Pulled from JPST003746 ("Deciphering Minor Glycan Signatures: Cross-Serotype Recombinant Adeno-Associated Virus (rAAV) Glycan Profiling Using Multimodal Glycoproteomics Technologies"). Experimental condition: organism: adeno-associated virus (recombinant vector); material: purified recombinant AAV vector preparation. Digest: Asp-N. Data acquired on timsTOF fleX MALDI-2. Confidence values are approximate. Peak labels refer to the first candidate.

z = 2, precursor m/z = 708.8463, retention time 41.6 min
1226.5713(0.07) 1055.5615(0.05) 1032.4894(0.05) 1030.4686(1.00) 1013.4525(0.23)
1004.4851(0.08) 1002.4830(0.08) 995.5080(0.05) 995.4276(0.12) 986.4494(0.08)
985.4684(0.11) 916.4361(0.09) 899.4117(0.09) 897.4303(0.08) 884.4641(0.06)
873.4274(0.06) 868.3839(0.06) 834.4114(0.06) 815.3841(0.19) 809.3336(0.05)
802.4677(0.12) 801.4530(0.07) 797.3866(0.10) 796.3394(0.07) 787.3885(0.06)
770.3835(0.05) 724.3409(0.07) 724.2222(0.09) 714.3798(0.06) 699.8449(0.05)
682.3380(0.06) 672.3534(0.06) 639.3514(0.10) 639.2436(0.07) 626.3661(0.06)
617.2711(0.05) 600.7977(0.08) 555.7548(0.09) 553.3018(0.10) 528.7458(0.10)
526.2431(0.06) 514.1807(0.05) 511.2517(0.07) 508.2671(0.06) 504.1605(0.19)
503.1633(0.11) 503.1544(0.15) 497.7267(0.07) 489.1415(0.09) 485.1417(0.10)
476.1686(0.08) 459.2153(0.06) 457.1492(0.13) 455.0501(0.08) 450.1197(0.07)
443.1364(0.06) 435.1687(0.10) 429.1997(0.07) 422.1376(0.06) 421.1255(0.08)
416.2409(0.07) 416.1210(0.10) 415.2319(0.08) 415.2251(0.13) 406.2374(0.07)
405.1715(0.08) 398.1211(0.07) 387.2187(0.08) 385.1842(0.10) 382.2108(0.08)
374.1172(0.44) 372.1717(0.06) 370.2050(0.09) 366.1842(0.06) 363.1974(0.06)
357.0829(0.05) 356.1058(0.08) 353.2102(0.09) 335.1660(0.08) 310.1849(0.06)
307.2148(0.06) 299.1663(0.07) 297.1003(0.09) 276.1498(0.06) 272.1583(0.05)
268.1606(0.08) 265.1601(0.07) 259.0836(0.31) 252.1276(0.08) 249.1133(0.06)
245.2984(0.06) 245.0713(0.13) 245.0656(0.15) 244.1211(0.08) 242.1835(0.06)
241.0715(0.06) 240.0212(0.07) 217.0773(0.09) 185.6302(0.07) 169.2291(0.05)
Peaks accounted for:
y4	387.2187
y8	801.4530
b3 +DEE	374.1172
b4 +E	503.1633
b7 +IKA	815.3841
b8 +T	916.4361
b9 +N	1030.4686
b11 +PV	1226.5713
y3-H2O	272.1583
b3-H2O	356.1058
b8-NH3	899.4117
b9-NH3	1013.4525
b10-NH3^2	555.7548
a7	787.3885
parent-H2O^2	699.8449
internal NPVA	382.2108
internal KATN	415.2319
What it could be:
1. DEEEIKATNPVAT 0.99
Bonds covered: 7 of 12; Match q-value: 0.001; Neutral mass: 1415.678 Da; Order taken from the database: D1-E3, K6-A7, P10-V11, A12-T13